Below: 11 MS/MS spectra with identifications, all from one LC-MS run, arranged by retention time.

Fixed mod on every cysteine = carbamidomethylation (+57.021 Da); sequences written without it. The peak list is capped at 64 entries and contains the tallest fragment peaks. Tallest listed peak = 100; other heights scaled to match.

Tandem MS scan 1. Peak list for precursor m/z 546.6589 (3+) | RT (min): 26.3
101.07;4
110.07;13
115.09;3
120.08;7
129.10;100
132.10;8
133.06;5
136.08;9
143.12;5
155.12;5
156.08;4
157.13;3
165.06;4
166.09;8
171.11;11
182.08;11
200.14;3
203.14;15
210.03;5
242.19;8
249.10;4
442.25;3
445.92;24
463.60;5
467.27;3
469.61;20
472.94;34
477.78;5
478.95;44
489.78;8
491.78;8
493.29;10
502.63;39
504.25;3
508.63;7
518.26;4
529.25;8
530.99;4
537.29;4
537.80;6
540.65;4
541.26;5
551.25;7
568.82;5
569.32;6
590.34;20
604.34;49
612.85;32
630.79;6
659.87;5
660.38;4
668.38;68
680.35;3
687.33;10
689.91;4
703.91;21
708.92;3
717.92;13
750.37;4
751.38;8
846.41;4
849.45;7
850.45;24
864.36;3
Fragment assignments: 132.10 [y1 +L], 203.14 [y2 +A], 442.25 [b8++], 491.78 [b9++ +V], 568.82 [b11++ +PG], 604.34 [b12++ +A], 668.38 [b13++ +K], 717.92 [b14++ +V], 703.91 [y14-NH3++], 659.87 [b13-NH3++], 708.92 [b14-H2O++], 540.65 [p-NH3+++], 101.07 [imm Q], 569.32 [b11++ isotope]
Possible peptides:
* RGEAGKRQVPGAKVAL isolated at M+1 0.90
Explained intensity: 27%; Backbone bonds with an ion: 7 of 15; Taxon: Homo sapiens; Precursor neutral mass: 1636.955 Da (M+1 peak)

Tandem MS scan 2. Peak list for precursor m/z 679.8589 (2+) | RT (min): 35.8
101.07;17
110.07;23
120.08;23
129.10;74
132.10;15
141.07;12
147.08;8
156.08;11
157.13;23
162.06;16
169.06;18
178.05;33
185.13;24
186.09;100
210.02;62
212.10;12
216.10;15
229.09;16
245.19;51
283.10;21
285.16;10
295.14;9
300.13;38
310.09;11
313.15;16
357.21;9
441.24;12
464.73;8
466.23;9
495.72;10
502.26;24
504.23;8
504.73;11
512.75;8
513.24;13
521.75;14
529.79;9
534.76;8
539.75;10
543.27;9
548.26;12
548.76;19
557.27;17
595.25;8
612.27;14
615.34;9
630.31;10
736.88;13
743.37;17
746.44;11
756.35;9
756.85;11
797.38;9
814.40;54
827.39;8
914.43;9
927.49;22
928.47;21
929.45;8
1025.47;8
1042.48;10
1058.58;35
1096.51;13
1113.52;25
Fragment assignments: 132.10 [y1 +L], 245.19 [y2 +L], 746.44 [y7], 1058.58 [y10 +PSQ], 529.79 [y10++], 186.09 [b2 +AN], 300.13 [b3 +N], 612.27 [b6 +PSQ], 827.39 [b8 +KS], 914.43 [b9 +S], 1042.48 [b10 +Q], 521.75 [b10++], 1113.52 [b11 +A], 557.27 [b11++], 169.06 [b2-NH3], 283.10 [b3-NH3], 595.25 [b6-NH3], 1025.47 [b10-NH3], 512.75 [b10-H2O++], 513.24 [b10-NH3++], 1096.51 [b11-NH3], 548.26 [b11-H2O++], 548.76 [b11-NH3++], 295.14 [PSQ-H2O internal], 313.15 [PSQ internal], 441.24 [PSQK internal], 101.07 [imm Q]
Possible peptides:
* ANNPSQKSSQALL isolated at M+1 0.99
Explained intensity: 44%; Backbone bonds with an ion: 8 of 12; Taxon: Homo sapiens; Precursor neutral mass: 1357.703 Da (M+1 peak)

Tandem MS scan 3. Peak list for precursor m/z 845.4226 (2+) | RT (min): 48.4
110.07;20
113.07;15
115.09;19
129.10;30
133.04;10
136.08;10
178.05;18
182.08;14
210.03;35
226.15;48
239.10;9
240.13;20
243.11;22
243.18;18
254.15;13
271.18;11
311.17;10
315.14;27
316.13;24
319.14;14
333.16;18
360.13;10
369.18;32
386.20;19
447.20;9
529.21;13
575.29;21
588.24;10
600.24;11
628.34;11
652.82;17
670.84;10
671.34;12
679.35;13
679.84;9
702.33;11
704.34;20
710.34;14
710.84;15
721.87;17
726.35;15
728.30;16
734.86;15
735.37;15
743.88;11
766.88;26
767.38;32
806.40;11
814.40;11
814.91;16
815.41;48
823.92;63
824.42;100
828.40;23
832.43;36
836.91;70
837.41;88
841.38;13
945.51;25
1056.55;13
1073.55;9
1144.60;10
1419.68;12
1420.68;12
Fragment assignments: 333.16 [y2 +QW], 447.20 [y3 +N], 575.29 [y4 +K], 704.34 [y5 +E], 832.43 [y6 +K], 945.51 [y7 +L], 1073.55 [y8 +Q], 1144.60 [y9 +A], 652.82 [y10++ +C], 1419.68 [y11 +D], 710.34 [y11++], 766.88 [y12++ +L], 271.18 [b2 +R(cit)L], 386.20 [b3 +D], 679.35 [b11++], 315.14 [y2-H2O], 316.13 [y2-NH3], 815.41 [y6-NH3], 1056.55 [y8-NH3], 254.15 [b2-NH3], 369.18 [b3-NH3], 529.21 [b4-NH3], 600.24 [b5-NH3], 728.30 [b6-NH3], 841.38 [b7-NH3], 670.84 [b11-NH3++], 734.86 [b12-NH3++], 243.18 [a2], 836.91 [p-NH3++], 243.11 [NQ internal], 360.13 [CAQ internal], 133.04 [imm C(cam)], 671.34 [b11-NH3++ isotope], 710.84 [y11++ isotope], 767.38 [y12++ isotope], 837.41 [p-NH3++ isotope], 1420.68 [y11 isotope]
Possible peptides:
* R(cit)LDCAQLKEKNQW 0.90
Error: +0.1 ppm; Explained intensity: 57%; Backbone bonds with an ion: 11 of 12; Taxon: Homo sapiens; Precursor neutral mass: 1688.831 Da

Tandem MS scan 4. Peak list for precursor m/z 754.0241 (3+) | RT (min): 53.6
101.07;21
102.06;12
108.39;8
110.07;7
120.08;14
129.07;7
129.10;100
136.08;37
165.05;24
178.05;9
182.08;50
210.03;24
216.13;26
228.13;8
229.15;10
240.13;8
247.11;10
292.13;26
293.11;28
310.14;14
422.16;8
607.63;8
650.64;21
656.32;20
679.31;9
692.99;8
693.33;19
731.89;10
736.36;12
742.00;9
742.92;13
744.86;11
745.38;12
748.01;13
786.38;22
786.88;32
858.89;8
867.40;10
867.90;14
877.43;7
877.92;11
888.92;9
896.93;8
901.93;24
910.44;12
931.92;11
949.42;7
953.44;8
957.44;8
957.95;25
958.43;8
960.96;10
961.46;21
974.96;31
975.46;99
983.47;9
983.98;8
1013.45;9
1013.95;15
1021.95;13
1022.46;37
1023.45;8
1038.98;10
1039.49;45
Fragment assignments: 182.08 [y1 +Y], 310.14 [y2 +Q], 877.43 [y15++], 957.44 [y16++ +C], 216.13 [b2 +SK], 786.38 [b14++], 910.44 [b16++ +FT], 974.96 [b17++ +E], 1038.98 [b18++ +Q], 292.13 [y2-H2O], 293.11 [y2-NH3], 422.16 [y3-NH3], 1013.45 [y17-NH3++], 901.93 [b16-NH3++], 101.07 [imm Q], 102.06 [imm E], 120.08 [imm F], 136.08 [imm Y], 786.88 [b14++ isotope], 957.95 [y16++ isotope], 975.46 [b17++ isotope], 1013.95 [y17-NH3++ isotope], 1039.49 [b18++ isotope]
Possible peptides:
* SKECPVDRTGRVADFTEQY isolated at M+2 0.90
Explained intensity: 50%; Backbone bonds with an ion: 7 of 18; Taxon: Homo sapiens; Precursor neutral mass: 2259.050 Da (M+2 peak)

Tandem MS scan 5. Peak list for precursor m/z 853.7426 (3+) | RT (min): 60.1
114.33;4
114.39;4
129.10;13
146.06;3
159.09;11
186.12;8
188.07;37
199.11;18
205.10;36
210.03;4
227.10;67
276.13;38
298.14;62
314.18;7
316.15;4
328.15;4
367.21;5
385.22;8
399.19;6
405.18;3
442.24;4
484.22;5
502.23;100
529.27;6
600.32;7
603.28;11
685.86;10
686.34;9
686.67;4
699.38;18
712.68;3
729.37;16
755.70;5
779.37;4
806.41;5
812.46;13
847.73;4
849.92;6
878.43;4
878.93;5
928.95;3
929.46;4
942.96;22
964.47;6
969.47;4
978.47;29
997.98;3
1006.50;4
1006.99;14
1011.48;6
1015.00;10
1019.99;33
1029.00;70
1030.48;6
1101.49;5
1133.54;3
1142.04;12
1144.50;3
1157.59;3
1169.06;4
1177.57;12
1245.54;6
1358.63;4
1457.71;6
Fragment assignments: 205.10 [y1 +W], 276.13 [y2 +A], 405.18 [y3 +E], 502.23 [y4 +P], 603.28 [y5 +T], 1101.49 [y11], 314.18 [b4], 385.22 [b5 +A], 442.24 [b6 +G], 529.27 [b7 +S], 699.38 [b9 +AV], 812.46 [b10 +I], 1157.59 [b13 +SEE], 685.86 [b15++ +GR], 729.37 [b16++ +S], 806.41 [b18++ +PG], 849.92 [b19++ +S], 878.43 [b20++ +G], 942.96 [b21++ +E], 978.47 [b22++ +A], 1029.00 [b23++ +T], 1142.04 [b25++ +PE], 1177.57 [b26++ +A], 484.22 [y4-H2O], 367.21 [b5-H2O], 969.47 [b22-H2O++], 1019.99 [b23-H2O++], 1133.54 [b25-NH3++], 847.73 [p-NH3+++], 186.12 [GK internal], 199.11 [TP internal], 227.10 [PE internal], 298.14 [PEA internal], 328.15 [TPE internal], 399.19 [EATP internal], 159.09 [imm W], 878.93 [b20++ isotope]
Possible peptides:
* AGGKAGSAVISEEGRSPGSGEATPEAW isolated at M+1 0.99
Explained intensity: 79%; Backbone bonds with an ion: 18 of 26; Taxon: Homo sapiens; Precursor neutral mass: 2558.206 Da (M+1 peak)

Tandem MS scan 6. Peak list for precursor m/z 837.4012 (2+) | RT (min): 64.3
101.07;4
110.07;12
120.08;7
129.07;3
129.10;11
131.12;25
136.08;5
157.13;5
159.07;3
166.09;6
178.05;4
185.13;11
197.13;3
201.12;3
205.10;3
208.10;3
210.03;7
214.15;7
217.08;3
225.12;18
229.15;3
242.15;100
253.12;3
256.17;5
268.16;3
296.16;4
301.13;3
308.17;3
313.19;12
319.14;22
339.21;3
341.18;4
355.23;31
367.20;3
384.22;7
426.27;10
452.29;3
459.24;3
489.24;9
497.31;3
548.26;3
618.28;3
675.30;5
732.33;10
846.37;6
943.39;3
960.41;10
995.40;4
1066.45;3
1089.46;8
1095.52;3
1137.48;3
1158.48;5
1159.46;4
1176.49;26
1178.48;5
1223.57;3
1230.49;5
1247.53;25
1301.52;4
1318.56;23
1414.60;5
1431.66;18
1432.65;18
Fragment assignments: 319.14 [y2 +HY], 489.24 [y4 +GI], 618.28 [y5 +E], 675.30 [y6 +G], 732.33 [y7 +G], 846.37 [y8 +N], 960.41 [y9 +N], 1089.46 [y10 +E], 1176.49 [y11 +S], 1247.53 [y12 +A], 1318.56 [y13 +A], 1431.66 [y14 +L], 242.15 [b2 +LQ], 355.23 [b3 +L], 426.27 [b4 +A], 497.31 [b5 +A], 301.13 [y2-H2O], 943.39 [y9-NH3], 1158.48 [y11-H2O], 1159.46 [y11-NH3], 1230.49 [y12-NH3], 225.12 [b2-NH3], 1223.57 [b13-H2O], 214.15 [a2], 157.13 [LA-CO internal], 159.07 [AS internal], 185.13 [LA internal], 217.08 [SE internal], 256.17 [LAA internal], 308.17 [GIH internal], 313.19 [QLA internal], 384.22 [QLAA internal], 101.07 [imm Q], 110.07 [imm H], 136.08 [imm Y], 1432.65 [y14 isotope]
Possible peptides:
* LQLAASENNGGEGIHY isolated at M+1 0.99
Explained intensity: 77%; Backbone bonds with an ion: 12 of 15; Taxon: Homo sapiens; Precursor neutral mass: 1672.788 Da (M+1 peak)

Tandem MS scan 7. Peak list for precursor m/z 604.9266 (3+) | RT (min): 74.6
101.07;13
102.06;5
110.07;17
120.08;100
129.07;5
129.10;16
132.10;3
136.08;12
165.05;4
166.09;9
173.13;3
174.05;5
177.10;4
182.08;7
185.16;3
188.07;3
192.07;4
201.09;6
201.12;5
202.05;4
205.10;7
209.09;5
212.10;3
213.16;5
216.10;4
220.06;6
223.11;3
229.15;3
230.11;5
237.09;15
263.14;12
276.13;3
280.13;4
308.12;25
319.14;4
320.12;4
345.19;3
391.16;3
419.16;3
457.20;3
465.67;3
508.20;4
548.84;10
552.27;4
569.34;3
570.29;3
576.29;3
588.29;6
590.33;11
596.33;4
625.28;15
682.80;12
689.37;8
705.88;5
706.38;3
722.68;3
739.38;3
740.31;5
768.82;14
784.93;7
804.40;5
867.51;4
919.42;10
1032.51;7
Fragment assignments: 182.08 [y1 +Y], 319.14 [y2 +H], 576.29 [y4 +RT], 689.37 [y5 +I], 345.19 [y5++], 804.40 [y6 +D], 919.42 [y7 +D], 1032.51 [y8 +L], 625.28 [y10++ +GC], 682.80 [y11++ +N(deam)], 740.31 [y12++ +D], 768.82 [y13++ +G], 129.07 [b2 +GA], 276.13 [b3 +F], 101.07 [a2], 177.10 [FG-CO internal], 205.10 [FG internal], 320.12 [FGD internal], 391.16 [AFGD internal], 110.07 [imm H], 120.08 [imm F], 136.08 [imm Y]
Possible peptides:
* GAFGDN(deam)GCLDDIRTHY isolated at M+1 0.90
Explained intensity: 53%; Backbone bonds with an ion: 12 of 15; Taxon: Homo sapiens; Precursor neutral mass: 1811.758 Da (M+1 peak)

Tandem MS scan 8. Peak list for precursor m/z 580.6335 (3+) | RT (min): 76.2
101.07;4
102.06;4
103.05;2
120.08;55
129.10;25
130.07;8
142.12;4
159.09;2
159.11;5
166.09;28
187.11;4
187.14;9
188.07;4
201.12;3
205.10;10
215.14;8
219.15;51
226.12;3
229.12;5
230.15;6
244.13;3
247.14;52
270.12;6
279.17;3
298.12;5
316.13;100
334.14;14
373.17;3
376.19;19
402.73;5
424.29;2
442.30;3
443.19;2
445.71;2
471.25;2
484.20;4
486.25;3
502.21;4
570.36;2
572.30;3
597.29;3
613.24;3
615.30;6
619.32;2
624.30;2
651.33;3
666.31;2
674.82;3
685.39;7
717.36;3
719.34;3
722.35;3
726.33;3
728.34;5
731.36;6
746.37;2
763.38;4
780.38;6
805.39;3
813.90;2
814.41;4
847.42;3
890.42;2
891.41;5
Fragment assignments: 166.09 [y1 +F], 279.17 [y2 +L], 651.33 [y5 +DKE], 780.38 [y6 +E], 763.38 [y12++], 813.90 [y13++ +T], 215.14 [b2 +IT], 442.30 [b4 +KV], 570.36 [b5 +Q], 685.39 [b6 +D], 731.36 [b12++], 890.42 [y7-H2O], 891.41 [y7-NH3], 445.71 [y7-H2O++], 805.39 [y13-NH3++], 424.29 [b4-H2O], 722.35 [b12-H2O++], 187.14 [a2], 373.17 [EDK internal], 471.25 [KVQD internal], 486.25 [DKEL internal], 502.21 [EDKE internal], 101.07 [imm Q], 102.06 [imm E], 120.08 [imm F]
Possible peptides:
* ITKVQDFQEDKELF 0.99
Error: +0.5 ppm; Explained intensity: 31%; Backbone bonds with an ion: 9 of 13; Taxon: Homo sapiens; Precursor neutral mass: 1738.879 Da

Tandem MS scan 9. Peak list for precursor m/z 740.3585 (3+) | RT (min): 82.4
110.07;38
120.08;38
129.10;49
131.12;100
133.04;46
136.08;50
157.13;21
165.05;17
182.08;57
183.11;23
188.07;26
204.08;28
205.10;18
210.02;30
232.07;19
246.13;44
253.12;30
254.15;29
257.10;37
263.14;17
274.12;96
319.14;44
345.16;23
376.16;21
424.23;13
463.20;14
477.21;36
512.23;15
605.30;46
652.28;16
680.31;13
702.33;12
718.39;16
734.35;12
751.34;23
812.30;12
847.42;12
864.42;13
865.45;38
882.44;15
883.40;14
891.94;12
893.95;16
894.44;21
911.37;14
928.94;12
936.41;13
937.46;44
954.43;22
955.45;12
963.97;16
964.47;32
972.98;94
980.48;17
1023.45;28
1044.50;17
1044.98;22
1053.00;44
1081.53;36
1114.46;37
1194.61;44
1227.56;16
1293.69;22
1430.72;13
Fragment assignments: 182.08 [y1 +Y], 319.14 [y2 +H], 376.16 [y3 +G], 477.21 [y4 +T], 605.30 [y5 +K], 718.39 [y6 +I], 865.45 [y7 +F], 980.48 [y8 +D], 1081.53 [y9 +T], 1194.61 [y10 +L], 1293.69 [y11 +V], 893.95 [y15++], 937.46 [y16++ +S], 972.98 [y17++ +A], 1053.00 [y18++ +C], 702.33 [y18+++], 274.12 [b2 +IC], 345.16 [b3 +A], 463.20 [b8++], 424.23 [y7-H2O++], 928.94 [y16-NH3++], 963.97 [y17-H2O++], 964.47 [y17-NH3++], 246.13 [a2], 734.35 [p-NH3+++], 204.08 [CA-CO internal], 232.07 [CA internal], 110.07 [imm H], 120.08 [imm F], 133.04 [imm C(cam)], 136.08 [imm Y], 894.44 [y15++ isotope]
Possible peptides:
* ICASNQNHVLTDFIKTGHY isolated at M+1 0.99
Explained intensity: 60%; Backbone bonds with an ion: 15 of 18; Taxon: Homo sapiens; Precursor neutral mass: 2218.054 Da (M+1 peak)

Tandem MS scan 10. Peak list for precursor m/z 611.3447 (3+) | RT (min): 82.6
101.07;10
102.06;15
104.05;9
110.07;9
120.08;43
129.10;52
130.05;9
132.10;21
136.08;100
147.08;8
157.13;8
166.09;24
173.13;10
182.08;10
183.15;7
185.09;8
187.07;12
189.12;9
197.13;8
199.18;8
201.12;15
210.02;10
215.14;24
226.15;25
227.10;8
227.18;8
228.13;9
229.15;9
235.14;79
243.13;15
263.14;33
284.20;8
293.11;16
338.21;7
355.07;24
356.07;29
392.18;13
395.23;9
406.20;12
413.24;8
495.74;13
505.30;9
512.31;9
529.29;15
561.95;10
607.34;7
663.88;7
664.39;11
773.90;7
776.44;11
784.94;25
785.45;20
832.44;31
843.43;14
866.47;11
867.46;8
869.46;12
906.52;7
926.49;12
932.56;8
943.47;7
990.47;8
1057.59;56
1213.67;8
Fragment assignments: 132.10 [y1 +L], 189.12 [y2 +G], 832.44 [y8], 1057.59 [y10 +PK], 529.29 [y10++], 1213.67 [y12 +GV], 607.34 [y12++], 663.88 [y13++ +L], 784.94 [y15++ +EL], 866.47 [y16++ +Y], 263.14 [b2 +VY], 392.18 [b3 +E], 776.44 [y15-NH3++], 235.14 [a2], 197.13 [VP internal], 199.18 [LL-CO internal], 215.14 [EL-CO internal], 226.15 [PK internal], 227.18 [LL internal], 243.13 [EL internal], 284.20 [LLG internal], 293.11 [YE internal], 406.20 [YEL internal], 413.24 [ELLG internal], 102.06 [imm E], 136.08 [imm Y], 664.39 [y13++ isotope]
Possible peptides:
* VYELLGVPKPKESTTGL isolated at M+1 0.99
Explained intensity: 55%; Backbone bonds with an ion: 9 of 16; Taxon: Homo sapiens; Precursor neutral mass: 1831.012 Da (M+1 peak)

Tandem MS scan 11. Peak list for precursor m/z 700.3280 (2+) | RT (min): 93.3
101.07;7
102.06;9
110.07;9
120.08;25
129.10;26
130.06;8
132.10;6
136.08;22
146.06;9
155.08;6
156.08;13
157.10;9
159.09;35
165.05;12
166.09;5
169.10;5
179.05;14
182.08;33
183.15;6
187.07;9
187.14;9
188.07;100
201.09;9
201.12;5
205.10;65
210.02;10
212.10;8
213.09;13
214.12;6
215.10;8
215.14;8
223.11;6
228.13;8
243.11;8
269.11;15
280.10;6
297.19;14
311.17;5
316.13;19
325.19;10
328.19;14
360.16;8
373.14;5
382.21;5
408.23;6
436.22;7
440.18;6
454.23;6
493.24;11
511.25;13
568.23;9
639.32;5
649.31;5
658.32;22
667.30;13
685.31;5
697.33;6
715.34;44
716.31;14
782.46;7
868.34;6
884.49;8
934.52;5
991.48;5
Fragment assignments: 205.10 [y1 +W], 658.32 [y6], 715.34 [y7 +G], 157.10 [b2 +GV], 214.12 [b3 +G], 685.31 [b8], 316.13 [y2-H2O], 697.33 [y7-H2O], 440.18 [b5-H2O], 568.23 [b7-H2O], 667.30 [b8-H2O], 991.48 [b12-H2O], 129.10 [a2], 212.10 [GPG internal], 228.13 [AGV internal], 311.17 [GVGP internal], 325.19 [GPGL internal], 454.23 [PGLGE internal], 102.06 [imm E], 159.09 [imm W]
Possible peptides:
* GVGN(deam)EAGVGPGLGEW 0.85
* another sequence or form 0.15
Error: -0.1 ppm; Explained intensity: 38%; Backbone bonds with an ion: 5 of 14; Taxon: Homo sapiens; Precursor neutral mass: 1398.641 Da

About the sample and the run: This sample is of Homo sapiens origin. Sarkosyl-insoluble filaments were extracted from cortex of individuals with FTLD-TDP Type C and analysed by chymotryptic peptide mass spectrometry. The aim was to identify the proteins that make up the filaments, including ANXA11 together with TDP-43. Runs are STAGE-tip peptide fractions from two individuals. Peptides were generated by digestion with chymotrypsin. Peptides were fragmented with HCD and the spectra were recorded on Q Exactive Plus.